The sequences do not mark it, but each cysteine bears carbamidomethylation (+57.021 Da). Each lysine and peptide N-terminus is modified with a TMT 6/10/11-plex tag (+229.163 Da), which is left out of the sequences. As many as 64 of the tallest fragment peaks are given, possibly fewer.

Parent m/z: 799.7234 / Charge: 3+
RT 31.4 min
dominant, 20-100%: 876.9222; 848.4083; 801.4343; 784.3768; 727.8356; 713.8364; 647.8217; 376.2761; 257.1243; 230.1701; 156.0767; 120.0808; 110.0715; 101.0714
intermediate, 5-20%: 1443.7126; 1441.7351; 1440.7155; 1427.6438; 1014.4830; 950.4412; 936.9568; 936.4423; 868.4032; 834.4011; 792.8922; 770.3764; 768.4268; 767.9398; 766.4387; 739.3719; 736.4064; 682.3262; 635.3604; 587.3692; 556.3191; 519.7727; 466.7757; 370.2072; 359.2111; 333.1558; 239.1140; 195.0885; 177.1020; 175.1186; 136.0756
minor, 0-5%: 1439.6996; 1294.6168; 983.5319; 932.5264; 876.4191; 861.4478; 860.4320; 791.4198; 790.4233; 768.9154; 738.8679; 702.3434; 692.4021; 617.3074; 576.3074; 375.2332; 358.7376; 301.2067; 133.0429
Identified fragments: 156.0767 -> y1 +H; 257.1243 -> y2 +T; 370.2072 -> y3 +L; 358.7376 -> b2^2 +KE; 466.7757 -> b4^2 +SE; 1294.6168 -> b7 +SCD; 647.8217 -> b7^2; 727.8356 -> b8^2 +C; 784.3768 -> b9^2 +L; 848.4083 -> b10^2 +Q; 876.9222 -> b11^2 +G; 950.4412 -> b12^2 +F; 1014.4830 -> b13^2 +Q; 239.1140 -> y2-H2O; 868.4032 -> b11-NH3^2; 333.1558 -> internal-QGF; 101.0714 -> imm Q; 110.0715 -> imm H; 120.0808 -> imm F; 133.0429 -> imm C(cam); 230.1701 -> intact tag
Shortlist:
* KESESCDCLQGFQLTH, probability 99%
Mods: only the fixed ones
Precursor mass error: -0.9 ppm
Backbone bonds with an ion: 11 of 15
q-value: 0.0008
Termini: one end was not made by the enzyme

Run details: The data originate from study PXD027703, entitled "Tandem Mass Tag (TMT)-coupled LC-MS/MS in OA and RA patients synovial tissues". Sample: Homo sapiens. Synovial tissue lysed in SDT buffer (SDS, Tris, DTT), trypsin digestion, TMT labelling, high pH reversed-phase fractionation into fractions, LC-MS/MS on Q Exactive. Experimental condition: run type: fraction series; material: synovial tissue; mixed groups: rheumatoid arthritis pools and osteoarthritis pools; extract: high pH reversed-phase peptide fraction. Peptides were generated by digestion with trypsin. MS2 spectra: HCD, acquired on Q Exactive.